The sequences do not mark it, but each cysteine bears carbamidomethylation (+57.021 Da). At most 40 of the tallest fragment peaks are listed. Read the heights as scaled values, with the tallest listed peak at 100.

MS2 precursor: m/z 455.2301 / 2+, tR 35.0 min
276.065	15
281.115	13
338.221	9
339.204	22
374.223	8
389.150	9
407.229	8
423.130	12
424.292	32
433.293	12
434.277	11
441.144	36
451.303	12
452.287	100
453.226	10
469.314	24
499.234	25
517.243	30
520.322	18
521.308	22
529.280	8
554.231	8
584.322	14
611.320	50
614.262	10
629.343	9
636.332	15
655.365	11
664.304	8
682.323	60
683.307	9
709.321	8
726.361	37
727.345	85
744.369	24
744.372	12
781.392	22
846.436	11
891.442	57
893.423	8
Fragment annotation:
mz,ion
281.115,y2
441.144,y3
554.231,y4
682.323,y5
781.392,y6
469.314,b4
629.343,b5
744.372,b6
423.130,y3-18
338.221,b3-18
339.204,b3-17
451.303,b4-18
452.287,b4-17
726.361,b6-18
727.345,b6-17
276.065,internal CD
389.150,internal ICD
517.243,internal KICD
Best hit: QVKICDF (about even); or QVKLCDF (about even)
I/L variants: identical fragment masses.

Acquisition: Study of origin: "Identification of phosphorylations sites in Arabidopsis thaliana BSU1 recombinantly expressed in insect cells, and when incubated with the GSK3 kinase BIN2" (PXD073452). Taxonomy: Arabidopsis thaliana. The study maps in vitro phosphorylation sites of the Arabidopsis phosphatase BSU1 (Kelch domain, phosphatase domain and full-length protein) expressed in baculovirus-infected insect cells. The proteins were analysed alone (control) or after incubation with the GSK3 kinase BIN2 expressed in E. coli, with ATP and MgCl2. The protease used was chymotrypsin.